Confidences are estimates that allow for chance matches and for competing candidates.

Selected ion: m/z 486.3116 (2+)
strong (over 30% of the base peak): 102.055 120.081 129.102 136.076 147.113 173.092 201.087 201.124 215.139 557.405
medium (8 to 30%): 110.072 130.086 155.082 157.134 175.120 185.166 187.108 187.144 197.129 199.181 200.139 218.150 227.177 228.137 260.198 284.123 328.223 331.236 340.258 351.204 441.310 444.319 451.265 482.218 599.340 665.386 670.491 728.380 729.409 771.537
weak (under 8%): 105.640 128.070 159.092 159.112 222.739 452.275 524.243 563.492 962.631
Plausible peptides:
* AETLIILAK 99%
Modifications: none | Theoretical neutral mass: 970.6063 Da | Explained intensity: 50% | Bonds covered: 7 of 8 | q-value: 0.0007 | Measured neutral mass: 970.609 Da | Residues the ladder does not order: A1-E2
Identified fragments:
- imm(E), 102.055
- y1-H2O, 129.102
- y1-NH3, 130.086
- y1, 147.113
- a2, 173.092
- y2-H2O, 200.139
- b2, 201.087
- y2-NH3, 201.124
- y2, 218.150
- b3-H2O, 284.123
- TLI internal, 328.223
- y3, 331.236
- TLII internal, 441.310
- y4, 444.319
- y5, 557.405
- y6, 670.491
- y7, 771.537

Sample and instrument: Sample details: organism: Plasmodium falciparum; strain: NF54; extract: streptavidin pull-down of biotinylated proteins; method: nanoLC-MS/MS Orbitrap Exploris 480 DDA positive mode. Proteins were subjected to digestion with trypsin. Tandem mass spectra were obtained by HCD.